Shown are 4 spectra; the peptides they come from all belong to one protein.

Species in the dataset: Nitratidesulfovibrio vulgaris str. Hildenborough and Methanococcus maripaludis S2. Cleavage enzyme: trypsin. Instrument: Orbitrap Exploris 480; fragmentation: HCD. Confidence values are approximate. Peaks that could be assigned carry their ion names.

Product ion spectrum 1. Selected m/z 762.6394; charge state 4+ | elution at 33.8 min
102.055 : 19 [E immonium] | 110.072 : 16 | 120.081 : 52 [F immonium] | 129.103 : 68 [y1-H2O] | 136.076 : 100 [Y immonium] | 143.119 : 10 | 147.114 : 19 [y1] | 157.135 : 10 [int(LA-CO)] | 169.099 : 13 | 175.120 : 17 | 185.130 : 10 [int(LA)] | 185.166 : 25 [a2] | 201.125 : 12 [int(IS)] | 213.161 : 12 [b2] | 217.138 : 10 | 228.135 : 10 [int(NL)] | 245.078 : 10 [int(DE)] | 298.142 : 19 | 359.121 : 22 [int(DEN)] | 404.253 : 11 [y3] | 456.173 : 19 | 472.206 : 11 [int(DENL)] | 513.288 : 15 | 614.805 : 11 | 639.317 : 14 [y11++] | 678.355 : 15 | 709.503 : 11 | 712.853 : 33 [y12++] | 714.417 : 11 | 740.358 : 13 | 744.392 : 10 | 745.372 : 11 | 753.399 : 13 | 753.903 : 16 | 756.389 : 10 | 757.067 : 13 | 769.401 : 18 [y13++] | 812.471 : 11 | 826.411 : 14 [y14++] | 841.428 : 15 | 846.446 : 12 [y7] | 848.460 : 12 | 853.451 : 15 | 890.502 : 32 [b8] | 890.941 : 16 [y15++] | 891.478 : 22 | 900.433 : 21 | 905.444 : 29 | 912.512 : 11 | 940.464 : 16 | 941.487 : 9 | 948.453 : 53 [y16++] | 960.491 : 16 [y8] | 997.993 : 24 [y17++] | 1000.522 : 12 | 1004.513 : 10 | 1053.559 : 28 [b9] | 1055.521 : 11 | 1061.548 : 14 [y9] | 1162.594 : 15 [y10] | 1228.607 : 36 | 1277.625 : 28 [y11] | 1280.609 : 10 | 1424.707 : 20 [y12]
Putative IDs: {"LVKISYEGYVDENLFDTTNEELAKEK": "99%"}

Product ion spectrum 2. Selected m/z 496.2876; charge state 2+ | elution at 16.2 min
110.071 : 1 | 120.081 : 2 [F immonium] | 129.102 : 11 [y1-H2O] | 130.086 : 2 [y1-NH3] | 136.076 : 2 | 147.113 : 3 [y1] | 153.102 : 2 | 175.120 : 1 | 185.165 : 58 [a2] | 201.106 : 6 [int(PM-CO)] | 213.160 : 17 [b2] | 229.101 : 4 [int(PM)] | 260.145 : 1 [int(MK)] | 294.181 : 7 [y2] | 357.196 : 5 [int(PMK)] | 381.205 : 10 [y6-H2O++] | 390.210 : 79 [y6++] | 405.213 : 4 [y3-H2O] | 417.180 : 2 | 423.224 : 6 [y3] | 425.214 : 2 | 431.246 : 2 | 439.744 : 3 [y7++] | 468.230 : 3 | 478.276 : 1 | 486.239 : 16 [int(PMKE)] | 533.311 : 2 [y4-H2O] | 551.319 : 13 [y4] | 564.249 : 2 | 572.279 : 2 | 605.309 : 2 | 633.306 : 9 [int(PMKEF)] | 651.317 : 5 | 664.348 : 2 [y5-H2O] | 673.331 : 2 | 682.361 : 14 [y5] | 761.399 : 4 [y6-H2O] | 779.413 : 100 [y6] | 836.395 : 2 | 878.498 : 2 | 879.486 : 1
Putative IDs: {"IVPMKEFK": "99%"}

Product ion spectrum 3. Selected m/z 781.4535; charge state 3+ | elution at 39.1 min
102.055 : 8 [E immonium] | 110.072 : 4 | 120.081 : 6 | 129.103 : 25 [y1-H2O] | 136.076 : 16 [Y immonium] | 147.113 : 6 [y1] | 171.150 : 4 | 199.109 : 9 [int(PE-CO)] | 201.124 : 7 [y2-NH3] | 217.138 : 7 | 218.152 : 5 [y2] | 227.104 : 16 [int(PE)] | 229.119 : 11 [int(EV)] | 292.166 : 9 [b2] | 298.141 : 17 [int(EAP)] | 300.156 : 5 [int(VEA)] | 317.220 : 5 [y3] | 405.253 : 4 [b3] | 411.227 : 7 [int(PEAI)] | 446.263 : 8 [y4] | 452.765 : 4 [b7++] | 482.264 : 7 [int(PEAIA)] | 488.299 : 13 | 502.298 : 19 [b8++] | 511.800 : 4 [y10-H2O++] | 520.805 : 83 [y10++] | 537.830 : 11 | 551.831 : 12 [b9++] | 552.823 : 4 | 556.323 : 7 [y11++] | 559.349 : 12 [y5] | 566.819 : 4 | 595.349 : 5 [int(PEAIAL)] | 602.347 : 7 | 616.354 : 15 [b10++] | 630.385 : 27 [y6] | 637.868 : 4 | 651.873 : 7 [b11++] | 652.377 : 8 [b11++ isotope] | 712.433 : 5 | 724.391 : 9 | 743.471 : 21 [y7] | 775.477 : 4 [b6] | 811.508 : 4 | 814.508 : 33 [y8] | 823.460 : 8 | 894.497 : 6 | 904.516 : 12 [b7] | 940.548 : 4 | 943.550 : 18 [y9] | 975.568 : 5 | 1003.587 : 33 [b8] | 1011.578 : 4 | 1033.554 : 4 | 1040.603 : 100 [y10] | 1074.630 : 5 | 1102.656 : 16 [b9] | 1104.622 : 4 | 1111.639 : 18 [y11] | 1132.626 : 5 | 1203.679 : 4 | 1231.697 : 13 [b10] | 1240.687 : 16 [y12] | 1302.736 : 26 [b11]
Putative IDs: {"YKLKIEEVVEAPEAIALEVAK": "99%"}

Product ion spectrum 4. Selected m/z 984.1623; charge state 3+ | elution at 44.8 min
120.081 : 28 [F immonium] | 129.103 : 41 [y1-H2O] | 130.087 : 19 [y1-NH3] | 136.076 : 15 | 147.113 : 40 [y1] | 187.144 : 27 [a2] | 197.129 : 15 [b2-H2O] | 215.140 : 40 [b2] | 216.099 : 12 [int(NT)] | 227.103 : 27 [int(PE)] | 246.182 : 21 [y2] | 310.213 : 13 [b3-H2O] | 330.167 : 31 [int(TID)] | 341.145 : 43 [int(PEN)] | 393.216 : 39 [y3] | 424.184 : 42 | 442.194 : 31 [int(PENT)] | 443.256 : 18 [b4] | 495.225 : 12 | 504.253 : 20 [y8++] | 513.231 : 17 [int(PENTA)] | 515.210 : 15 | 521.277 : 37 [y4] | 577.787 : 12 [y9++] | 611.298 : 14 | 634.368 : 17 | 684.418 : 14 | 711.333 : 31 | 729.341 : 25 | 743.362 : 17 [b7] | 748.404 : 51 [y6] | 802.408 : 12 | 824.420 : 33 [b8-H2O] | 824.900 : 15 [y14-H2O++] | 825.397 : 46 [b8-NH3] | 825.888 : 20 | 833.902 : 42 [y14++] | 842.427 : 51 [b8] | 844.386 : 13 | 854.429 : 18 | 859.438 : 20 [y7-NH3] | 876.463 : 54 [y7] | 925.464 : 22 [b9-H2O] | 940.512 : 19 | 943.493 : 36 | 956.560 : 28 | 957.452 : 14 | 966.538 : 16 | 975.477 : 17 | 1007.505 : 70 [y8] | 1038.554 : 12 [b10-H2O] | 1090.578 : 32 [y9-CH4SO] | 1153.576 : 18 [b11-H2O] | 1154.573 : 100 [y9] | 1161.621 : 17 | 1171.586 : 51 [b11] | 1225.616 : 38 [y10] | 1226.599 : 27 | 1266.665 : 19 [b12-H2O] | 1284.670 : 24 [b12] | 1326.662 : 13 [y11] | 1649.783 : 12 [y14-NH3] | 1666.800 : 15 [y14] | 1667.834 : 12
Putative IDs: {"ITIDGENVTLDLPENTAFMQNLQM(+15.99)VK": "99%"}

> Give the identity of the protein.
peptidylprolyl isomerase (slyD, Q6LZQ2, Methanococcus maripaludis).

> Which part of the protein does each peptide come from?
LVKISYEGYVDENLFDTTNEELAKEK (6-31), IVPMKEFK (89-96), YKLKIEEVVEAPEAIALEVAK (140-160), ITIDGENVTLDLPENTAFMQNLQMVK (173-198).

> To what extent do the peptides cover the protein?
They account for 81 of the protein's 228 residues (36%).